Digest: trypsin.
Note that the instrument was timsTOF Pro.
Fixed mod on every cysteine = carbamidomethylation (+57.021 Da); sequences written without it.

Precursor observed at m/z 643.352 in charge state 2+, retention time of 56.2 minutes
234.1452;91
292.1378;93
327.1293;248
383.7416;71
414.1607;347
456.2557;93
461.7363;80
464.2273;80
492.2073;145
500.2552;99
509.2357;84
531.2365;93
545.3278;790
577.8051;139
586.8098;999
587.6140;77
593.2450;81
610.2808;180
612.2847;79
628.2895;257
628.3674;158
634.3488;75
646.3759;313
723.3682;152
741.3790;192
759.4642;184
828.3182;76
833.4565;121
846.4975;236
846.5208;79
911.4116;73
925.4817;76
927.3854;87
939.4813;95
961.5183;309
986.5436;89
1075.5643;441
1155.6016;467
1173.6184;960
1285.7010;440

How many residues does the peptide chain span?
12 residues.

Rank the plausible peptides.
IPNDSLTPTISK - near certain

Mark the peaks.
234.1452 = y2 | 545.3278 = y5 | 646.3759 = y6 | 759.4642 = y7 | 846.4975 = y8 | 961.5183 = y9 | 1075.5643 = y10 | 586.8098 = y11++ | 741.3790 = b7 | 939.4813 = b9 | 628.3674 = y6-H2O | 1155.6016 = y11-NH3 | 577.8051 = y11-H2O++ | 509.2357 = b5-H2O | 723.3682 = b7-H2O | 634.3488 = parent-H2O++ | 1285.7010 = parent | 327.1293 = internal PND | 414.1607 = internal PNDS

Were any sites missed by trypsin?
No, none.

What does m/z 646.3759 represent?
m/z 646.3759 is identified as y6, representing the last 6 residues (TPTISK), charge 1+.

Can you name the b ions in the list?
b7 and b9.

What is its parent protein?
Mitochondrial division protein 1 (mdv1, Q9P7I3), residues 15 to 26.